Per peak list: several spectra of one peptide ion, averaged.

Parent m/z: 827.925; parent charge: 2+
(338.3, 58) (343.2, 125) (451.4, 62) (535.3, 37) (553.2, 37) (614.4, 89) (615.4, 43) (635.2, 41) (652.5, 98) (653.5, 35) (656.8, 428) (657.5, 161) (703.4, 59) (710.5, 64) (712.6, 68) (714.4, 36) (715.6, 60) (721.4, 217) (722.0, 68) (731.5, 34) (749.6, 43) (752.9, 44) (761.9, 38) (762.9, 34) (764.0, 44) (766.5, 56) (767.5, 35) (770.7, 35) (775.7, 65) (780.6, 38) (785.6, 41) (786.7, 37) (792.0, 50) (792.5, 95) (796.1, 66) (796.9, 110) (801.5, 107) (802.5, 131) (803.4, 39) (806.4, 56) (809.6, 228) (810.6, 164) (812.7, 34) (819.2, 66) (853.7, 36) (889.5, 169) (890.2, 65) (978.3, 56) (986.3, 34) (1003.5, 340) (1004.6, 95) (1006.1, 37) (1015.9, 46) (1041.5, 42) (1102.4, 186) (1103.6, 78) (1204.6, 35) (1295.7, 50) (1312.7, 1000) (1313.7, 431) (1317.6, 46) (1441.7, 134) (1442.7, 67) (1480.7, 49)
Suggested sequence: NVEPIVNSSTYLYR 99%
Formula: C74H115N19O24; Calculated monoisotopic mass: 1653.8362 Da; Matched intensity: 65%; Cleavages seen: 10 of 13; Protein: Survival factor 2 (svf2, Q9HGN8); Protein positions: 76-89; Organism: Schizosaccharomyces pombe; Order not shown by the fragments: N1-V2, P4-I5, S9-T10
Ions assigned:
  338.3 y2+
  343.2 b3+
  451.4 y3+
  535.3 b5-H2O+
  553.2 b5+
  614.4 y4+
  615.4 y4+ iso1
  652.5 b6+
  653.5 b6+ iso1
  656.8 y11++
  721.4 y12++
  766.5 b7+
  767.5 b7+ iso1
  802.5 y6+
  803.4 y6+ iso1
  889.5 y7+
  1003.5 y8+
  1004.6 y8+ iso1
  1041.5 b10+
  1102.4 y9+
  1103.6 y9+ iso1
  1204.6 b11+
  1295.7 y11-NH3+
  1312.7 y11+
  1313.7 y11+ iso1
  1317.6 b12+
  1441.7 y12+
  1442.7 y12+ iso1
  1480.7 b13+

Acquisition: The sample is from Schizosaccharomyces pombe. Note that fragmentation was by CID. Low-resolution MS/MS; allow 0.5 m/z on fragment masses.